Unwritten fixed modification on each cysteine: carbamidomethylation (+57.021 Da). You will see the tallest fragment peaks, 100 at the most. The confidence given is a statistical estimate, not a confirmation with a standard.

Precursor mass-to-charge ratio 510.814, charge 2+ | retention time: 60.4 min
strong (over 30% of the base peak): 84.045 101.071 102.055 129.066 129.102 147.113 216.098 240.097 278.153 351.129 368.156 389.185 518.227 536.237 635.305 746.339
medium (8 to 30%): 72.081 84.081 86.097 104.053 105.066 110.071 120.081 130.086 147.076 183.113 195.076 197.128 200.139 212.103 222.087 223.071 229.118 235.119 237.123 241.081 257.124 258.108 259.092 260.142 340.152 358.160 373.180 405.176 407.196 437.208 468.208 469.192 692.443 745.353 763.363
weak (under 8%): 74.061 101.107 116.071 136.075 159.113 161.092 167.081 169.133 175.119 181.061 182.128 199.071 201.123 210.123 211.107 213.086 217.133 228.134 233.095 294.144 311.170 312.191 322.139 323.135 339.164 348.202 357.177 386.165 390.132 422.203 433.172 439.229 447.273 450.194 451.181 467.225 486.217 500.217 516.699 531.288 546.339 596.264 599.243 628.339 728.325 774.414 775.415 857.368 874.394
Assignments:
imm V: 72.081
imm Q-NH3: 84.045
imm K-NH3: 84.081
imm L/I: 86.097
imm Q: 101.071
imm K: 101.107
imm H: 110.071
y1-H2O: 129.102
y1-NH3: 130.086
y1: 147.113
b2-NH3: 199.071
b2: 216.098
b3-H2O: 311.170
y6: 692.443
Rank 1: SQIPHIVVK
Confidence: 90%
PTMs: none
Intensity explained: 24%
Bond coverage: 3 of 8
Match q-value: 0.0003
Species: Mus musculus

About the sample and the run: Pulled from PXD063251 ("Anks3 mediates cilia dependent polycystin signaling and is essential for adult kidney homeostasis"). Origin (species): Mus musculus. Digestion was done with trypsin. Tandem mass spectra were obtained on Q Exactive Plus.